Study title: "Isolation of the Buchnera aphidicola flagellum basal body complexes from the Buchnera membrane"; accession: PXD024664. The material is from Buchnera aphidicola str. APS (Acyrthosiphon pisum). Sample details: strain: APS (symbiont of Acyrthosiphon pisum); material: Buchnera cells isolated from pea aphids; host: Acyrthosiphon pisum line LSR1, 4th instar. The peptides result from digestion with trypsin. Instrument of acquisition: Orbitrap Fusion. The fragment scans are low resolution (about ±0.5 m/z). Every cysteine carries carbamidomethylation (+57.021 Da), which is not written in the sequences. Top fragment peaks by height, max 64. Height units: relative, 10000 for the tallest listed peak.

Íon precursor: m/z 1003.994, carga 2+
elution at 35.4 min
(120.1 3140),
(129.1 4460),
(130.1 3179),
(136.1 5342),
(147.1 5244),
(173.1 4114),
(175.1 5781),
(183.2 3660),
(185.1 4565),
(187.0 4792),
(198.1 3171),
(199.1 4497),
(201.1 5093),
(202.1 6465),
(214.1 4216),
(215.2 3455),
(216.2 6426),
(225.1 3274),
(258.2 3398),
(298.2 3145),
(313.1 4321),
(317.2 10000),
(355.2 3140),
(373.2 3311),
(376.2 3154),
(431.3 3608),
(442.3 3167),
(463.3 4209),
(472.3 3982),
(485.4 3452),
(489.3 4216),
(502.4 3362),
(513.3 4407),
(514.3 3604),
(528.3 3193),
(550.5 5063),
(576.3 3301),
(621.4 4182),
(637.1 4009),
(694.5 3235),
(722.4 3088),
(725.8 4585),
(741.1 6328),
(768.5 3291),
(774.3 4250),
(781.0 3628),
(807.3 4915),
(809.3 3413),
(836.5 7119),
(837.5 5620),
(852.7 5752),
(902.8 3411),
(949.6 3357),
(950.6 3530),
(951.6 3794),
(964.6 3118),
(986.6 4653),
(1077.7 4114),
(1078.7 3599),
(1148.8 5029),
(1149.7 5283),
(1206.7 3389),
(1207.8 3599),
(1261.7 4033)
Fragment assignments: b3 at 317.2, y8 at 836.5, b2 at 202.1, y1 at 147.1, y5 at 550.5, y11 at 1148.8, b5-H2O at 513.3, y4 at 463.3, y6 at 621.4, y10 at 1077.7, y12 at 1261.7, y9 at 949.6, y7 at 722.4
Peptide: NSDLTSQLAQINTASGMQK - very strong
Modifications: none
Molecular formula: C81H139N25O32S
Calculated monoisotopic mass: 2005.9739 Da
Intensity explained: 24%
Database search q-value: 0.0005
Protein match: Basal-body rod modification protein FlgD (flgD, P57421)
Protein positions: 65-83
Measured neutral mass: 2005.973 Da
Order not fixed by the main ion series: N1-S2, L4-Q7, G16-Q18